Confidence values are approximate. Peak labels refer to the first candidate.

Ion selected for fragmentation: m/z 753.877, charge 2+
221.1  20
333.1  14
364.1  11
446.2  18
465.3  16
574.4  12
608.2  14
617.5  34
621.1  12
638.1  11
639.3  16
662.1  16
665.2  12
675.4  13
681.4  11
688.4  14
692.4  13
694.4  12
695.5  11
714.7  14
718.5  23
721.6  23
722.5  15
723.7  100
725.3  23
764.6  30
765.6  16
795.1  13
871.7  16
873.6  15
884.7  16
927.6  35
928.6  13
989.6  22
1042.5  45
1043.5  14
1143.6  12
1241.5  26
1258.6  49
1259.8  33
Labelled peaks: {"333.1": "y3 +VSK", "446.2": "y4 +L", "617.5": "y5 +K[+43.0058]", "764.6": "y6 +F", "927.6": "y7 +Y", "1042.5": "y8 +D", "1143.6": "y9 +T", "1258.6": "y10 +D", "364.1": "b3 +TFD", "465.3": "b4 +T", "725.3": "b6-H2O", "221.1": "a2", "765.6": "y6+i", "928.6": "y7+i"}
Best candidate: TFDTDYFK[+43.0058]LVSK (good)
Modifications: carbamylation on K8
Molecular formula: C70H103N15O22
Explained intensity: 40%
Bond coverage: 8 of 11
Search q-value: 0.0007
Measured neutral mass: 1505.739 Da
Order not fixed by the main ion series: T1-F2, V10-K12

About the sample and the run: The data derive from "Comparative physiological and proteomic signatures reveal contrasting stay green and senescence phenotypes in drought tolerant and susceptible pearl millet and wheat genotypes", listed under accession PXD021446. Species listed for the study: Triticum aestivum and [Pennisetum] glaucum subsp. monodii. Experimental condition: extract: total protein, SDS-PAGE pre-fractionated, in-gel tryptic digest. Enzyme used for proteolysis: trypsin. Acquired on LTQ Orbitrap Elite with CID. The fragment scans are low resolution (about ±0.5 m/z).